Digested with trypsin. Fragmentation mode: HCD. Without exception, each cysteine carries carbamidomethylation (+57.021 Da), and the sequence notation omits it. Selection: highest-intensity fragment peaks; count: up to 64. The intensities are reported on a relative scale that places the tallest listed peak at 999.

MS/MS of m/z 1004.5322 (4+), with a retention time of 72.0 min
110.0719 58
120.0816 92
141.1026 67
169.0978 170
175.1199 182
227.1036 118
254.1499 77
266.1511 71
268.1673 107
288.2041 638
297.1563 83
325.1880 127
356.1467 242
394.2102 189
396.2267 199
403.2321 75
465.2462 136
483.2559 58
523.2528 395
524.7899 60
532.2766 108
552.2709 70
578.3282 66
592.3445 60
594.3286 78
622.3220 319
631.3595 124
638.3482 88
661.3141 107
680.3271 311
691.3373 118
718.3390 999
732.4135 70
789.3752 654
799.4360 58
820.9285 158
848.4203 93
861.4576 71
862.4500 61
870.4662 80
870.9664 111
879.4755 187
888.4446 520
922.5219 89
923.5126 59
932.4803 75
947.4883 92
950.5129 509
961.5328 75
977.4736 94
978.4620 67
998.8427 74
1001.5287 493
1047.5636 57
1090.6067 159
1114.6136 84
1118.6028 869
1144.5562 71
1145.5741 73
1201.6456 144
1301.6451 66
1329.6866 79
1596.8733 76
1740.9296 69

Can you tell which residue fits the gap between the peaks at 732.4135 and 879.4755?
Difference 147.0620, in line with phenylalanine (F) (residue mass 147.0684).

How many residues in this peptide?
38 residues.

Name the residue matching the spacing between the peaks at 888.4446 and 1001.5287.
The distance between the peaks is 113.0841, which fits the residue mass of leucine or isoleucine (L/I), 113.0841.

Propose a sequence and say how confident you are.
1) RVEFVTFAPAPPAQEVPEEPVGAPAVQSILVAGEEDIR (high, 99%)

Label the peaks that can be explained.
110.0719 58 unassigned
120.0816 92 imm. F
141.1026 67 int AP-28
169.0978 170 int AP
175.1199 182 y1
227.1036 118 int PE
254.1499 77 int PVG
266.1511 71 int PAP
268.1673 107 int PAV
288.2041 638 y2
297.1563 83 int PAQ
325.1880 127 int PVGA
356.1467 242 int PEE
394.2102 189 int PPAQ
396.2267 199 int PAVQ
403.2321 75 y3
465.2462 136 unassigned
483.2559 58 int PAVQS
523.2528 395 int PPAQE
524.7899 60 unassigned
532.2766 108 y4
552.2709 70 int PEEPV
578.3282 66 unassigned
592.3445 60 unassigned
594.3286 78 unassigned
622.3220 319 int PPAQEV
631.3595 124 b5
638.3482 88 unassigned
661.3141 107 y5
680.3271 311 unassigned
691.3373 118 unassigned
718.3390 999 y6
732.4135 70 b6
789.3752 654 y7
799.4360 58 unassigned
820.9285 158 b15(2+)
848.4203 93 unassigned
861.4576 71 b7-18
862.4500 61 b7-17
870.4662 80 b16(2+)
870.9664 111 b16(2+)+i
879.4755 187 b7
888.4446 520 y8
922.5219 89 a8
923.5126 59 unassigned
932.4803 75 unassigned
947.4883 92 unassigned
950.5129 509 b8
961.5328 75 unassigned
977.4736 94 unassigned
978.4620 67 unassigned
998.8427 74 unassigned
1001.5287 493 y9
1047.5636 57 b9
1090.6067 159 a10
1114.6136 84 y10
1118.6028 869 b10
1144.5562 71 unassigned
1145.5741 73 unassigned
1201.6456 144 y11
1301.6451 66 unassigned
1329.6866 79 unassigned
1596.8733 76 y15
1740.9296 69 unassigned

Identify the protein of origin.
RCG47487, isoform CRA_a (rCG_47487, A6I063, Rattus norvegicus), residues 852 to 889; it is shared, with other genes numbering 1.

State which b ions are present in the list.
b5, b6, b7, b8, b9, b10, b15 and b16.